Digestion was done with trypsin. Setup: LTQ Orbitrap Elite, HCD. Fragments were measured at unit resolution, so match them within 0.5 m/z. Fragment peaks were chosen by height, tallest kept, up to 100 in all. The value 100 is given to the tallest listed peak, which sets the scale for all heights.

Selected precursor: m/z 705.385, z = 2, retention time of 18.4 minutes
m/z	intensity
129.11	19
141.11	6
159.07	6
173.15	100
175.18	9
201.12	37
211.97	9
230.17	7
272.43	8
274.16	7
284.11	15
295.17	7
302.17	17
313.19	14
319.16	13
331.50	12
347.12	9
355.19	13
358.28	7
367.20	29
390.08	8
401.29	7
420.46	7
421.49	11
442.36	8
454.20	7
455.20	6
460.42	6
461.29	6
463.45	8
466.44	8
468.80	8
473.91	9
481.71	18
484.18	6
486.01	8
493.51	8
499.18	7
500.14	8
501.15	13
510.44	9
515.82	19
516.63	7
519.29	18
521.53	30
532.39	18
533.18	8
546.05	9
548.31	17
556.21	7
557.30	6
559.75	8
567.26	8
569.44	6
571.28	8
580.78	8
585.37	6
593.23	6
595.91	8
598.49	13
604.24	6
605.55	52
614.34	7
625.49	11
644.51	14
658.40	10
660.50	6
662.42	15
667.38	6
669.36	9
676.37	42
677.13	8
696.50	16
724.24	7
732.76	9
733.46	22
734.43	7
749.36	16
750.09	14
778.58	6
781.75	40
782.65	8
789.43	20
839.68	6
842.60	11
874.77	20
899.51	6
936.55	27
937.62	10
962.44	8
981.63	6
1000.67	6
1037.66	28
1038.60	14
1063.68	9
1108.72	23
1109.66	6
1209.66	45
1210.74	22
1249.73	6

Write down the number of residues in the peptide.
Peptide length = 13 residues.

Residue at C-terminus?
K = lysine.

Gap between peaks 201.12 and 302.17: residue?
gap=101.05; residue=threonine (T); residue mass=101.05

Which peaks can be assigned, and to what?
319.16 y3+ +GDK, 548.31 y5+ +TK, 676.37 y6+ +Q, 789.43 y7+ +I, 936.55 y8+ +F, 468.80 y8++, 1037.66 y9+ +T, 519.29 y9++, 1108.72 y10+ +A, 1209.66 y11+ +T, 605.55 y11++, 201.12 b2+ +TV, 302.17 b3+ +T, 734.43 b7+, 129.11 y1-H2O+, 658.40 y6-H2O+, 284.11 b3-H2O+, 355.19 b4-H2O+, 173.15 a2+, 274.16 a3+, 696.50 parent-H2O++, 937.62 y8+ isotope, 1038.60 y9+ isotope, 1109.66 y10+ isotope, 1210.74 y11+ isotope

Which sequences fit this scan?
TVTATFIQTKGDK
Probability: 0.99
Other possibilities: nothing close

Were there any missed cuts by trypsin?
1 missed, following K10.